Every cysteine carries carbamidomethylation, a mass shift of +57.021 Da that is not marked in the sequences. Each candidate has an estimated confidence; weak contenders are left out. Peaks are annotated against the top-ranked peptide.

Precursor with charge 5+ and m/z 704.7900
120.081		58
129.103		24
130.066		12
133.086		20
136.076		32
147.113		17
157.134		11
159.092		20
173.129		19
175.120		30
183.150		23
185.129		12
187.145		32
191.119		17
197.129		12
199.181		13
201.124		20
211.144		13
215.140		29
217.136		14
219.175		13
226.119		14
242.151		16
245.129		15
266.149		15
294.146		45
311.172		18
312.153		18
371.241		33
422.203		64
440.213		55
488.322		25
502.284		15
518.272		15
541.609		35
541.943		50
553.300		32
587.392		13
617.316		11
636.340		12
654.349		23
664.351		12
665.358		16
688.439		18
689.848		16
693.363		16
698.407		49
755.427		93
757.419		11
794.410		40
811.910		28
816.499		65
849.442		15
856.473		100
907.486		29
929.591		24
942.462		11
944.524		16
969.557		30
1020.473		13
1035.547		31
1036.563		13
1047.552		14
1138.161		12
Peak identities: W immonium (159.09); y1+ (175.12); a2+ (187.15); b2-H2O+ (197.13); b2+ (215.14); internal-LGA (242.15); y7-H2O++ (371.24); y4+ (488.32); b9++ (518.27); y5+ (587.39); b6+ (665.36); y6+ (688.44); b7+ (794.41); y8+ (816.50); b8+ (907.49); y9+ (929.59); b9+ (1035.55); b18++ (1047.55)
Candidate: TLAHLEELQPLPQRPSPWPQ[+0.9840]ASLLGATVTVLR, tentative; else TLAHLEELQPLPQRPSPWPQASLLGATVTVLR as its M+1 isotope, doubtful; else TLAHLEELQPLPQ[+0.9840]RPSPWPQASLLGATVTVLR, doubtful
Taxon: Homo sapiens

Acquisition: This one is from Homo sapiens. Recorded for this sample: run type: fraction series; strain: HEK293; material: cells; dose: 250 µg peptide; fraction: 06. Proteins were proteolysed with trypsin. Precursor fragmentation: HCD.